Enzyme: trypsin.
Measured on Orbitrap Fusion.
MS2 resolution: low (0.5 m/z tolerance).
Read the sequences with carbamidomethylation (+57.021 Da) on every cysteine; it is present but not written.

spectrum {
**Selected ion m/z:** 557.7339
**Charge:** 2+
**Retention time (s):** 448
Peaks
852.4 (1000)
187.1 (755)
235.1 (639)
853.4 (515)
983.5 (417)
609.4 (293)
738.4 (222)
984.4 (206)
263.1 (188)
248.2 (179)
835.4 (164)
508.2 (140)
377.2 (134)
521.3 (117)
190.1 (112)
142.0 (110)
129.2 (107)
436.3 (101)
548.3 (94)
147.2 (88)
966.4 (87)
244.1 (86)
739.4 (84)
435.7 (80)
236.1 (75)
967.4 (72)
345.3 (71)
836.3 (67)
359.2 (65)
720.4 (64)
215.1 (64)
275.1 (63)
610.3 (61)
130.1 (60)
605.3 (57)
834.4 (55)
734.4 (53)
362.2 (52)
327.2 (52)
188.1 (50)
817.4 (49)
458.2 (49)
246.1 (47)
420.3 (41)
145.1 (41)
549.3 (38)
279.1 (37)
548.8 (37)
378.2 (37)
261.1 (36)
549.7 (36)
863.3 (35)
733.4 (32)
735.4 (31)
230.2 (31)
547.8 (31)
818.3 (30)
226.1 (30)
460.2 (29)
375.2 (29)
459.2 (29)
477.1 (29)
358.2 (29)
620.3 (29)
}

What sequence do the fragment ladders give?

The precursor's neutral mass is 1113.453 Da, given m/z 557.7339 and charge 2+.

y series, reading in from the C-terminus, initial value water plus a proton (19.018):
y1 147.2: +128.2 = K/Q
y2 248.2: +101.0 = T
y4 508.2: +260.0 = a mass that would fit E + M, or F + L/I, or L/I + M(+15.99), or P + Y
y5 609.4: +101.2 = T
y6 738.4: +129.0 = E
y7 852.4: +114.0 = N
y8 983.5: +131.1 = M
Last y ion to whole peptide (MH+): 131.0 = M

Putting the steps together: MMNET(260.0 Da)T(K/Q). This is not a full sequence.

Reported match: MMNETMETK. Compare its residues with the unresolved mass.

260.0 Da is ME, whose residues add up to 260.083.
The peptide's calculated mass is 1113.450 Da.

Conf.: 0.99
Peaks accounted for:
y1-H2O	129.2
y1	147.2
y2-H2O	230.2
a2	235.1
y2	248.2
b2	263.1
b3 or y3	377.2
y4	508.2
precursor-H2O(2+)	548.8
y5	609.4
y5 13C	610.3
y6	738.4
y6 13C	739.4
y7-H2O	834.4
y7-NH3	835.4
y7-NH3 13C	836.3
y7	852.4
y7 13C	853.4
y8-NH3	966.4
y8	983.5
y8 13C	984.4